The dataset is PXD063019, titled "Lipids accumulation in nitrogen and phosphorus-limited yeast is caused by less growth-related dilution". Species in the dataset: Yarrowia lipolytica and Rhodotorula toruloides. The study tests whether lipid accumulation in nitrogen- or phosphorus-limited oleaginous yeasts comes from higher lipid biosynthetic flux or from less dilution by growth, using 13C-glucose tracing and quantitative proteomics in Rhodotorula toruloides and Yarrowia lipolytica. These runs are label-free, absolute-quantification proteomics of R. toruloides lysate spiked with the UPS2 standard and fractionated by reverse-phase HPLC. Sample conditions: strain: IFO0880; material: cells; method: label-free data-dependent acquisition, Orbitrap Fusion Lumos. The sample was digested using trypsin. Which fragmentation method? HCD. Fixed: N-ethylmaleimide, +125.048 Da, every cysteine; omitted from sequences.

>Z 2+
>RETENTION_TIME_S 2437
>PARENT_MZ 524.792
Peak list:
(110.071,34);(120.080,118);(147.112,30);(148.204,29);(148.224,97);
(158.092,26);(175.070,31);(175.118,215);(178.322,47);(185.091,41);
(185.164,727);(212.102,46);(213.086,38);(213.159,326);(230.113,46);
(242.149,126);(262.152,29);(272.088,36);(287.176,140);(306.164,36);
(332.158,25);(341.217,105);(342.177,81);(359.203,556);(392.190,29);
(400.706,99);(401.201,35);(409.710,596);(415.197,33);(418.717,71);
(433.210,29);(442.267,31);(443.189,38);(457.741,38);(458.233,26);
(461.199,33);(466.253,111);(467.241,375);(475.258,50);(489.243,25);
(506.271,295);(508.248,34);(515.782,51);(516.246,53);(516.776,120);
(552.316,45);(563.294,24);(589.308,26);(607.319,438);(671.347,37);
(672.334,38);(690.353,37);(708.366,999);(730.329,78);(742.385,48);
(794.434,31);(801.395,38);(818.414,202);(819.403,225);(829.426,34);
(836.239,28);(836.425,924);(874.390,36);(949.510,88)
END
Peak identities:
ion	m/z
y1 +R	175.118
y2 +S	262.152
y3 +P	359.203
y4 +F	506.271
y5 +T	607.319
y6 +T	708.366
y7 +Q	836.425
y7^2	418.717
y8 +L	949.510
y8^2	475.258
b2 +VL	213.159
b3 +Q	341.217
b4 +T	442.267
y1-NH3	158.092
y3-NH3	342.177
y4-NH3	489.243
y5-H2O	589.308
y6-H2O	690.353
y7-H2O	818.414
y7-NH3	819.403
y7-H2O^2	409.710
y8-H2O^2	466.253
a2	185.164
parent-H2O^2	515.782
int PS	185.091
int QT-H2O	212.102
int QT	230.113
int LQ	242.149
int FPS	332.158
int TFPS	433.210
imm(F)	120.080
Call: VLQTTFPSR (confidence 0.99)
Mods: none; Formula: C47H77N13O14; Backbone bonds with an ion: 8 of 8; Observed mass: 1047.569 Da; Specificity: one end was not made by the enzyme; Order not shown by the fragments: none